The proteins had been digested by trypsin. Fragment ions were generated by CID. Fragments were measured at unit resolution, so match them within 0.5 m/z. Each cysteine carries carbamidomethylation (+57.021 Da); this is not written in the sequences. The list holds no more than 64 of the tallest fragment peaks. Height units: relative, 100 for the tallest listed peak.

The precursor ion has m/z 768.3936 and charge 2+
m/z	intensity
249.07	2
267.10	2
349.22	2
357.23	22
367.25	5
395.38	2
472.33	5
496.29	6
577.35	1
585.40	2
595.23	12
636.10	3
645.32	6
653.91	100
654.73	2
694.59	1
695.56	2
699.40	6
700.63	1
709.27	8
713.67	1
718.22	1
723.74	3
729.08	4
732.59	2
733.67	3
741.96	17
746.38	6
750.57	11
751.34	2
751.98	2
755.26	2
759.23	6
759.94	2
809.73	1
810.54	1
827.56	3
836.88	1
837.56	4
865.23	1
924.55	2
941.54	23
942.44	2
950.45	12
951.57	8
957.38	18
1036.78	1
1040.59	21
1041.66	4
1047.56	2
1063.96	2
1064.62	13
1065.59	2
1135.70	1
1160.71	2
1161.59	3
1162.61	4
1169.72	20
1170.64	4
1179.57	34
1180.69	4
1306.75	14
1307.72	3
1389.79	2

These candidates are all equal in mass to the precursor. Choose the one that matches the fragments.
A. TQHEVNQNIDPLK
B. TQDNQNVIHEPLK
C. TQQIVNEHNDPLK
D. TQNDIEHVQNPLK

A fits best. Match counts for b and y ions: 21 for A, 7 for B, 12 for C and 9 for D.

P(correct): 99%
Identified fragments: 349.22 (b3-H2O), 357.23 (y3), 367.25 (b3), 472.33 (y4), 496.29 (b4), 577.35 (b5-H2O), 585.40 (y5), 595.23 (b5), 653.91 (y11^2), 699.40 (y6), 709.27 (b6), 827.56 (y7), 837.56 (b7), 941.54 (y8), 942.44 (y8 iso1), 1040.59 (y9), 1041.66 (y9 iso1), 1047.56 (b9-NH3), 1064.62 (b9), 1065.59 (b9 iso1), 1161.59 (b10-H2O), 1162.61 (b10-NH3), 1169.72 (y10), 1170.64 (y10 iso1), 1179.57 (b10), 1180.69 (b10 iso1), 1306.75 (y11), 1307.72 (y11 iso1), 1389.79 (b12)